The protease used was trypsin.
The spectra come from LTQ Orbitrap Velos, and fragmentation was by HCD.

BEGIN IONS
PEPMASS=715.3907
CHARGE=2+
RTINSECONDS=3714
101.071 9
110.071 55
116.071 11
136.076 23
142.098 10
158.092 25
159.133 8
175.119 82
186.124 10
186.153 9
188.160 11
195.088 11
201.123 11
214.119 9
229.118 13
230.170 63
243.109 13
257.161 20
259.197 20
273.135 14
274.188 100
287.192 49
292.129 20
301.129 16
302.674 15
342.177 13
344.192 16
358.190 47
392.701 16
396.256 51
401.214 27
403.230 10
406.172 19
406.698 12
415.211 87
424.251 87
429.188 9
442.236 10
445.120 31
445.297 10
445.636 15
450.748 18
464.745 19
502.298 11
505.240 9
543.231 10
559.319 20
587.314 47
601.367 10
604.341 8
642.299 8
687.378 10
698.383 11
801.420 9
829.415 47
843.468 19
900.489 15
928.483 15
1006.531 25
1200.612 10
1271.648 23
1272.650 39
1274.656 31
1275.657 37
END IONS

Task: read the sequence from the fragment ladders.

Charge 2+ and m/z 715.3907 put the neutral mass of the precursor at 1428.767 Da.

The y ladder begins at 19.018 (water plus a proton) and is read from the C-terminus:
y1 175.119: +156.101 = R
y2 274.188: +99.069 = V
y3 403.230: +129.042 = E
y4 502.298: +99.068 = V
y5 601.367: +99.069 = V
y7 843.468: +242.101 = a gap that may be N + Q (this step gives no order)
y8 1006.531: +163.063 = Y
Taking the last y ion from MH+ leaves 423.24 = a gap that may be G + H, after taking off the terminal +229.16 (this step gives no order)

In the b series, reading runs from the N-terminus and begins at a proton (1.007):
b1 287.192: +286.185 = G with the terminal +229.16
b2 424.251: +137.059 = H
b3 587.314: +163.063 = Y
b5 829.415: +242.101 = a gap that may be N + Q (this step gives no order)
b6 928.483: +99.068 = V

Sequence with mass gaps: [TMT6plex]-GHY[gap 242.101]VVEVR.

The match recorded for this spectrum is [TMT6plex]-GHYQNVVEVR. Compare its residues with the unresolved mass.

Gap 242.101 -> QN (242.102)
Its calculated mass is 1428.768 Da, and the precursor gives 1428.767.

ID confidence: near certain, 99%
Ions assigned:
101.071 → immonium Q
110.071 → immonium H
136.076 → immonium Y
158.092 → y1-NH3
175.119 → y1
186.124 → internal-NV-CO
201.123 → internal-VE-CO
214.119 → internal-NV
229.118 → internal-VE
230.170 → intact tag
243.109 → internal-QN
257.161 → y2-NH3
259.197 → a1
273.135 → internal-HY-CO
274.188 → y2
287.192 → b1
292.129 → internal-YQ
301.129 → internal-HY
342.177 → internal-QNV
396.256 → a2
403.230 → y3
406.172 → internal-YQN
406.698 → b5-NH3++
415.211 → b5++
424.251 → b2
429.188 → internal-HYQ
464.745 → b6++
502.298 → y4
505.240 → internal-YQNV
543.231 → internal-HYQN
559.319 → a3
587.314 → b3
601.367 → y5
698.383 → y6-NH3
801.420 → a5
829.415 → b5
843.468 → y7
900.489 → a6
928.483 → b6
1006.531 → y8